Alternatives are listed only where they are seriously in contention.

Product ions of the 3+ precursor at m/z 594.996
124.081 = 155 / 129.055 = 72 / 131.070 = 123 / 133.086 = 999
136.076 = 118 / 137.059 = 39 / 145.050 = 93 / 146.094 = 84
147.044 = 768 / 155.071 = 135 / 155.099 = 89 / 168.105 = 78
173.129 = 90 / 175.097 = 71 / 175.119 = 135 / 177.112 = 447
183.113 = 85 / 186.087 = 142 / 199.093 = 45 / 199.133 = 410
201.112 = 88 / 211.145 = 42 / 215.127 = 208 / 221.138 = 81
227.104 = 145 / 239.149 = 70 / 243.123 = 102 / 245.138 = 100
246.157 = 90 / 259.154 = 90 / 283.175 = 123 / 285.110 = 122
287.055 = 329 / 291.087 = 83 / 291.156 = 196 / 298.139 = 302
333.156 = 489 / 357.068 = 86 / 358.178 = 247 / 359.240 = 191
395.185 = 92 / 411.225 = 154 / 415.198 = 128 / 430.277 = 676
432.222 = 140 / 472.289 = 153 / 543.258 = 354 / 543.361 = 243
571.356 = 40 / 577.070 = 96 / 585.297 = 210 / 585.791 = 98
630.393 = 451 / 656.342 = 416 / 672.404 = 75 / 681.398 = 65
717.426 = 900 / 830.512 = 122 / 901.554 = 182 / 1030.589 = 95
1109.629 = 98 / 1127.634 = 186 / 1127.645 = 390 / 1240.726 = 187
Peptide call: (-17.03)-QVFGQLPEALSSLALAR, 99%
Molecular formula: C81H131N21O24; Matched intensity: 47%; Bonds covered: 14 of 16; Measured neutral mass: 1781.966 Da
Assignments: y1 = 175.119; a2 = 183.113; y2 = 246.157; int. PEA = 298.139; int. FGQ = 333.156; b3 = 358.178; y3 = 359.240; int. LPEA = 411.225; b4 = 415.198; y4 = 430.277; int. VFGQ = 432.222; b5 = 543.258; y5 = 543.361; y6 = 630.393; b6 = 656.342; y7 = 717.426; y8 = 830.512; y9 = 901.554; y10 = 1030.589; y11-18 = 1109.629; y11 = 1127.645; y12 = 1240.726

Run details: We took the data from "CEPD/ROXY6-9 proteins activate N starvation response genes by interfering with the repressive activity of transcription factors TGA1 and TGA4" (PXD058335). The sample originates from Arabidopsis thaliana. Conditions of this sample: strain: Col-0; material: root; treatment: biotin 150 µM, 1 h; extract: streptavidin pull-down of biotinylated proteins. Cleaved with trypsin. Tandem mass spectra were obtained on Q Exactive HF. Multiply charged fragments may be listed at their singly charged m/z, since the data were charge-deconvoluted.